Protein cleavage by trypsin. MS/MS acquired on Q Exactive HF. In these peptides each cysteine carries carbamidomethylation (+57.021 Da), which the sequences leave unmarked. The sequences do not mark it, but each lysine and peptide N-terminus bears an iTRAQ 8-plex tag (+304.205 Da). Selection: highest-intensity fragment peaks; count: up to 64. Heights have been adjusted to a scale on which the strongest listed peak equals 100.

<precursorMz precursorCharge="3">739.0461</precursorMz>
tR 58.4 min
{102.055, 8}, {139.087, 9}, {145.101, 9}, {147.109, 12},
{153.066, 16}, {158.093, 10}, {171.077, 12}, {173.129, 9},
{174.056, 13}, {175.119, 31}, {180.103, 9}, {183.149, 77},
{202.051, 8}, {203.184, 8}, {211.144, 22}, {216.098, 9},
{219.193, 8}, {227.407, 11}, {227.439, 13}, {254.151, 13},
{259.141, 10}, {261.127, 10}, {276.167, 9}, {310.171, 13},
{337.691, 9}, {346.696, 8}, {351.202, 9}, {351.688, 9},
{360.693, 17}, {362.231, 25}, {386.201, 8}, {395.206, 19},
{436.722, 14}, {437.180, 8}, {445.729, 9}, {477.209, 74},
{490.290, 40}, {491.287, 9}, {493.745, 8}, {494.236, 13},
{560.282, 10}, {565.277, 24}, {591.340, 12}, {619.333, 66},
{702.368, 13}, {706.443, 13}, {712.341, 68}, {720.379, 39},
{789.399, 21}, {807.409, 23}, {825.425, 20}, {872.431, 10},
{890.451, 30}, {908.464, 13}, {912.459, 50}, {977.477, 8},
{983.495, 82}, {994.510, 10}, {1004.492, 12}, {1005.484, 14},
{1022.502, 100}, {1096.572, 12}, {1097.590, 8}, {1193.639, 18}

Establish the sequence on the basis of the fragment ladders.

The precursor appears at m/z 739.0461 with charge 3+; its neutral mass is 2214.116 Da.

Series: y; read from: C-terminus; start: water plus a proton (19.018):
y1 175.119: +156.101 = R
y2 276.167: +101.048 = T
y ion 494.236: +218.069 = a gap, perhaps A + M(+15.99), or M + S
y ion 565.277: +71.041 = A
y ion 712.341: +147.064 = F
y ion 825.425: +113.084 = L/I
y ion 912.459: +87.034 = S
y ion 983.495: +71.036 = A
y ion 1096.572: +113.077 = L/I
y ion 1193.639: +97.067 = P
Whole peptide (MH+) minus the last y ion: 1021.48 = residues not identified by this step

b series read N-terminus first; origin at a proton (1.007):
b1 362.231: +361.224 = G with the terminal +304.21
b2 490.290: +128.059 = Q
b3 619.333: +129.043 = E
b4 720.379: +101.046 = T
b5 807.409: +87.030 = S
b6 908.464: +101.055 = T
b7 1022.502: +114.038 = N

Putting the steps together: GQETSTNPLASLFA<218.069>TR. This is not a full sequence. L stands for leucine or isoleucine, which have the same mass.

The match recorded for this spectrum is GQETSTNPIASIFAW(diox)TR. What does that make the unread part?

- W(diox): calculated 218.069, observed 218.069
Peptide mass: 2214.122 Da (calculated).

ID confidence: 90%
Identified fragments: 1022.502 -> b7; 983.495 -> y8; 183.149 -> int PI-CO; 477.209 -> y3-NH3; 712.341 -> y5; 619.333 -> b3; 912.459 -> y7; 490.290 -> b2; 720.379 -> b4; 175.119 -> y1; 890.451 -> b6-H2O; 362.231 -> b1; 565.277 -> y4; 807.409 -> b5; 211.144 -> int PI; 789.399 -> b5-H2O; 825.425 -> y6; 1193.639 -> y10; 1005.484 -> b7-NH3; 702.368 -> b4-H2O; 494.236 -> y3; 908.464 -> b6; 1004.492 -> b7-H2O; 591.340 -> a3; 1096.572 -> y9; 158.093 -> y1-NH3; 994.510 -> a7; 259.141 -> y2-NH3; 216.098 -> int TN; 276.167 -> y2; 102.055 -> Imm-E; 437.180 -> int FAW(diox)